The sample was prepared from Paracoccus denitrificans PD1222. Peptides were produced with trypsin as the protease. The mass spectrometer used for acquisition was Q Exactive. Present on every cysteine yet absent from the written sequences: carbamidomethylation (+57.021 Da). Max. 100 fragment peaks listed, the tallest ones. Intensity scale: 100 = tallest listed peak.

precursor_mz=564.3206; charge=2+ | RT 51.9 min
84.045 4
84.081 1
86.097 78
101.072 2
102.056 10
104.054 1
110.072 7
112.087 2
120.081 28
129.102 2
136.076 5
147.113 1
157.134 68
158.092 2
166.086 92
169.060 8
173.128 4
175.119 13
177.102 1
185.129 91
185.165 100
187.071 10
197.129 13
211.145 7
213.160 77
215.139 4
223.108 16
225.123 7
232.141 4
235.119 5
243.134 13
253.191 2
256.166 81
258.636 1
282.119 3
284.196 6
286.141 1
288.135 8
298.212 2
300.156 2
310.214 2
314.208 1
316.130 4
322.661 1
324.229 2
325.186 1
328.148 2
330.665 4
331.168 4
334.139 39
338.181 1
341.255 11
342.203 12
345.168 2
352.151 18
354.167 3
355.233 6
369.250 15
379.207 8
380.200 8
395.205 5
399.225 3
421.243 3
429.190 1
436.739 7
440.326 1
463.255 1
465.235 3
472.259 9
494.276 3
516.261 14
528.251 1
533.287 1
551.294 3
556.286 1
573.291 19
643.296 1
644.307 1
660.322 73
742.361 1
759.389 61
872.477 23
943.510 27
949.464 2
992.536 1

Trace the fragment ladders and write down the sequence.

A neutral mass of 1126.627 Da follows from the precursor at m/z 564.3206 with charge 2+.

Take water plus a proton (19.018) as the start and read the y series from the C-terminus:
y1 175.119: +156.101 = R
y2 232.141: +57.022 = G
y3 379.207: +147.066 = F
y5 573.291: +194.084 = maybe G + H; order not shown
y6 660.322: +87.031 = S
y7 759.389: +99.067 = V
y8 872.477: +113.088 = L/I
y9 943.510: +71.033 = A
Subtracting the last y ion from MH+: 184.12 = maybe A + L/I; order not shown

b series, N-terminal residue first, counted from a proton (1.007):
b2 185.129: +184.122 = maybe A + L/I; order not shown
b3 256.166: +71.037 = A
b4 369.250: +113.084 = L/I

Combined: <gap 184.122>ALVS<gap 194.084>FGR. These steps give only the mass of each gap. Mass does not tell L from I, so L stands for either.

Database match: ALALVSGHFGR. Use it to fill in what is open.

184.122 Da is AL, whose residues add up to 184.121.
194.084 Da is GH, whose residues add up to 194.080.
Calculated mass 1126.625 Da; observed 1126.627 Da.

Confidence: 99%
Annotation: 86.097 = immonium L/I; 110.072 = immonium H; 112.087 = immonium R-NH3; 120.081 = immonium F; 157.134 = a2; 158.092 = y1-NH3; 175.119 = y1; 185.129 = b2; 185.165 = internal-LV-CO; 213.160 = internal-LV; 232.141 = y2; 256.166 = b3; 282.119 = internal-SGH; 284.196 = internal-ALV; 298.212 = internal-LAL; 330.665 = y6++; 341.255 = a4; 369.250 = b4; 379.207 = y3; 380.200 = y7++; 429.190 = internal-SGHF; 436.739 = y8++; 463.255 = y9-H2O++; 472.259 = y9++; 573.291 = y5; 643.296 = y6-NH3; 660.322 = y6; 742.361 = y7-NH3; 759.389 = y7; 872.477 = y8; 943.510 = y9